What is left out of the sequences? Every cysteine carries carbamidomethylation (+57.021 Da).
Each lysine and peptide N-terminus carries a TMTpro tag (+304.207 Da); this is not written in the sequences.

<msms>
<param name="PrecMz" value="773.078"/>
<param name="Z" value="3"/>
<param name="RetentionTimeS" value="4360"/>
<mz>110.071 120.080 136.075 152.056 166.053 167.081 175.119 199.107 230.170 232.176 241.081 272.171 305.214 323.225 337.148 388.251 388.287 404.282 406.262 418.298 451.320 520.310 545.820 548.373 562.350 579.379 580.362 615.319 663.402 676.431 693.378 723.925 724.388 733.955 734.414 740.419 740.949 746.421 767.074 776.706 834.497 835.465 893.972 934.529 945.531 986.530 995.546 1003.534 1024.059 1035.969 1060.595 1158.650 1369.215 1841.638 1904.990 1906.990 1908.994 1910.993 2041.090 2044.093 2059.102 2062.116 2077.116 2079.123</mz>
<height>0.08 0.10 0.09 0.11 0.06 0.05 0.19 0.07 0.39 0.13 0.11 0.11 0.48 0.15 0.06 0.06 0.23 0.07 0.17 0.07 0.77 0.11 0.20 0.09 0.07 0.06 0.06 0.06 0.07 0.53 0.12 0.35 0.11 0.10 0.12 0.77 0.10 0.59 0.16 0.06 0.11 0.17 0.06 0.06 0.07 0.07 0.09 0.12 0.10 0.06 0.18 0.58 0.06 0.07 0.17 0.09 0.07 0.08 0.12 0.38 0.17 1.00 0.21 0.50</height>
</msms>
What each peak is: 451.320 [y1 +K], 579.379 [y2 +Q], 676.431 [y3 +P], 834.497 [y5 +GT], 1060.595 [y7 +PE], 406.262 [b1 +T], 835.465 [b5], 934.529 [b6 +V], 545.820 [b7²⁺ +R], 562.350 [y2-NH3], 945.531 [y6-H2O], 693.378 [b10-H3PO4²⁺], 740.419 [p-H3PO4³⁺], 767.074 [p-H2O³⁺], 305.214 [tag ion]
Interpretation: TWGSVVRS(ph)PEGTPQK - very high
Calculated mass: 2316.2124 Da
Explained intensity: 33%
Backbone bonds with an ion: 9 of 14
Organism: Mus musculus
Precursor neutral mass: 2316.212 Da

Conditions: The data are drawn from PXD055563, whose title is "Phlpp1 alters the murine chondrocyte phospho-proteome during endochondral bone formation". Organism(s): Mus musculus. enzyme=trypsin. The measurements were made on Orbitrap Fusion Lumos.